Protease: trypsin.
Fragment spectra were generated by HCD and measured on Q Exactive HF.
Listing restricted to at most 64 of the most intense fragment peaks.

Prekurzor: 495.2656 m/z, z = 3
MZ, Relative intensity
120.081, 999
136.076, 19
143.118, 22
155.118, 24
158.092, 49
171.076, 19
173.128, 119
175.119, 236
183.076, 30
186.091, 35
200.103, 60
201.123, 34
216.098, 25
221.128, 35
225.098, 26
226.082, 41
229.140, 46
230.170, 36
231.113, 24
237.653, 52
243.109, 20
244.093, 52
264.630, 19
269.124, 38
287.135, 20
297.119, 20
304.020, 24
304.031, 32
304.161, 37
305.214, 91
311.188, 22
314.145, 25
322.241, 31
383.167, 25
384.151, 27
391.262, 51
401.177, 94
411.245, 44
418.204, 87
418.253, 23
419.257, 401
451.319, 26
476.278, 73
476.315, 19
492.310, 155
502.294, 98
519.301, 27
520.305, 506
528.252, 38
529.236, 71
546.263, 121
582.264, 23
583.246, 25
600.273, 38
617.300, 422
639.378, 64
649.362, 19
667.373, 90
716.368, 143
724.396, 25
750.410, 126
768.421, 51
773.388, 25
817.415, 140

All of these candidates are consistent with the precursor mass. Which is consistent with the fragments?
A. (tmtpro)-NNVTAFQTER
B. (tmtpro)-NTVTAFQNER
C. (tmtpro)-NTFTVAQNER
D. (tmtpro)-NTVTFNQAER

C, peptide (tmtpro)-NTFTVAQNER.

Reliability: 99%
Fragment annotation: 175.119 y1 +R | 304.161 y2 +E | 418.204 y3 +N | 546.263 y4 +Q | 617.300 y5 +A | 716.368 y6 +V | 817.415 y7 +T | 419.257 b1 +(tmtpro)-N | 520.305 b2 +T | 667.373 b3 +F | 768.421 b4 +T | 158.092 y1-NH3 | 287.135 y2-NH3 | 401.177 y3-NH3 | 528.252 y4-H2O | 529.236 y4-NH3 | 264.630 y4-H2O++ | 600.273 y5-NH3 | 502.294 b2-H2O | 649.362 b3-H2O | 750.410 b4-H2O | 391.262 a1 | 492.310 a2 | 639.378 a3 | 173.128 internal-TV-CO | 200.103 internal-AQ | 201.123 internal-TV | 216.098 internal-NE-CO | 226.082 internal-NE-H2O | 243.109 internal-QN | 244.093 internal-NE | 314.145 internal-AQN | 120.081 imm(F) | 305.214 tag ion